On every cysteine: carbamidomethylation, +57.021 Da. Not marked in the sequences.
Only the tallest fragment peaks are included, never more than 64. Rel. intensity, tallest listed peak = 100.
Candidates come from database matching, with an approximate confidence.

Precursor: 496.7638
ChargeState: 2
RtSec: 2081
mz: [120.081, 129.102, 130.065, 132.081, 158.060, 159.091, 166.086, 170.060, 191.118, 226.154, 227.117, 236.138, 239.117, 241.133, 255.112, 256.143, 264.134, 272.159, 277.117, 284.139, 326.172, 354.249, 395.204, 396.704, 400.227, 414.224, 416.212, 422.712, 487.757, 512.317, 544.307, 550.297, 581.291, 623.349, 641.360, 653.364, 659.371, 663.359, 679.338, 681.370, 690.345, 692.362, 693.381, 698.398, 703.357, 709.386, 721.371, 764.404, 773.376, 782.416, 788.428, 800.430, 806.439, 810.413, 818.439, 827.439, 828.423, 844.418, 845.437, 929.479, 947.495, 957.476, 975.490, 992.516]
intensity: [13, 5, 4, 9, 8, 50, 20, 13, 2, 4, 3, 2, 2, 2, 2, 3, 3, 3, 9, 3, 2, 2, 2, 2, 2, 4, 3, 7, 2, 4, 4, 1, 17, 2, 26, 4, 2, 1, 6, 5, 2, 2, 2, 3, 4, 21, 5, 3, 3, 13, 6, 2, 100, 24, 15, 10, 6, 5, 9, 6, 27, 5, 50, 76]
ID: WPKKSAEF (confident)
Chemical formula: C48H69N11O12
Calculated mass: 991.5127 Da
Error: +0.3 ppm
Backbone bonds with an ion: 5 of 7
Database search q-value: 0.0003
Protein: Large ribosomal subunit protein uL22 (RPL17, P18621)
Precursor neutral mass: 991.513 Da
Interpreted peaks:
ion	m/z
imm. F	120.08
imm. W	159.09
y1	166.09
int. PK	226.15
a2	256.14
y2-H2O	277.12
b2	284.14
int. PKK	354.25
b3-NH3	395.20
b7(2+)	414.22
int. KSAE	416.21
p-H2O(2+)	487.76
int. PKKSA	512.32
y5	581.29
int. PKKSAE	641.36
b6-NH3	681.37
y6-NH3	692.36
b6	698.40
y6	709.39
y7-H2O	788.43
y7	806.44
b7-NH3	810.41
b7	827.44
p	992.52

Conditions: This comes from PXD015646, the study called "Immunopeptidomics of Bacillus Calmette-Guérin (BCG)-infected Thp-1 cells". Sample details: organism: Homo sapiens infected with Mycobacterium bovis BCG; strain: THP-1; material: macrophage-like cells (PMA-differentiated); treatment: infection with BCG-GFP; extract: HLA class I-bound peptides (W6/32 immunoprecipitation); fraction: pooled odd HPLC fractions. The peptides were analyzed without enzymatic digestion. Spectra from Orbitrap Fusion Lumos.